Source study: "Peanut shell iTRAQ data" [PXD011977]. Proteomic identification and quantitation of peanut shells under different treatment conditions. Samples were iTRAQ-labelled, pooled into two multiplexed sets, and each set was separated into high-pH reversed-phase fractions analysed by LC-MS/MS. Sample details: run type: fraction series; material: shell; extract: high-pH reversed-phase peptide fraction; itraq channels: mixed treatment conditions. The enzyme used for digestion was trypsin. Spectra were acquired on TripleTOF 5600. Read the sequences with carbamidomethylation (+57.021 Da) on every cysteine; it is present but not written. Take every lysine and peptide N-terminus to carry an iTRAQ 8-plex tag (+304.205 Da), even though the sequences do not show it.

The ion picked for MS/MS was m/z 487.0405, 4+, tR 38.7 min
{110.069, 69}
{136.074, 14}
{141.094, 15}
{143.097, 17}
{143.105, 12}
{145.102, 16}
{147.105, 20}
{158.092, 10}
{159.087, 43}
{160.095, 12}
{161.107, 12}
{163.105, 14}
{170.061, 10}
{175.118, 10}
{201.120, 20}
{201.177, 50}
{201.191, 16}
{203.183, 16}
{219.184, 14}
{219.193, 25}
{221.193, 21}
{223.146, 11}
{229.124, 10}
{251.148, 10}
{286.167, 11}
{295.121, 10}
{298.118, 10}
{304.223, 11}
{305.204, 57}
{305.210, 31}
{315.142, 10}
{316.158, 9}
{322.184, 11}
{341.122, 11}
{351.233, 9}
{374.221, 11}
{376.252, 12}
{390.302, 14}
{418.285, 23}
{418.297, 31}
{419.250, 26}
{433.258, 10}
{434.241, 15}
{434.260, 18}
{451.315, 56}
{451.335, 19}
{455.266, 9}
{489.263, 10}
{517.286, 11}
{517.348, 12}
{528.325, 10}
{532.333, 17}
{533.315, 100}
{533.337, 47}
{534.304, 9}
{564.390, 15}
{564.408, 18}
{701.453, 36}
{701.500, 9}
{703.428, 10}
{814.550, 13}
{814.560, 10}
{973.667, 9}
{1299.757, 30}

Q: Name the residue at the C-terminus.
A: That is lysine (K).

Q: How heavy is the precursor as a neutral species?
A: 1944.133 Da; that is (m/z − 1.00728) times 4.

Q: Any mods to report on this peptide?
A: Nope.

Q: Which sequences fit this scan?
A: LDIGNWQLHLK (near certain, 99%)

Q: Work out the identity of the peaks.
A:
- 451.315: y1
- 564.408: y2
- 701.453: y3
- 351.233: y3 2+
- 814.550: y4
- 1299.757: y8
- 418.297: b1
- 533.315: b2
- 703.428: b4
- 390.302: a1
- 110.069: H immonium
- 305.210: whole tag

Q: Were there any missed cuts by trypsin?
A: No, none.

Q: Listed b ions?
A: b1, b2 and b4.

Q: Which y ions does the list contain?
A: y1, y2, y3, y4 and y8.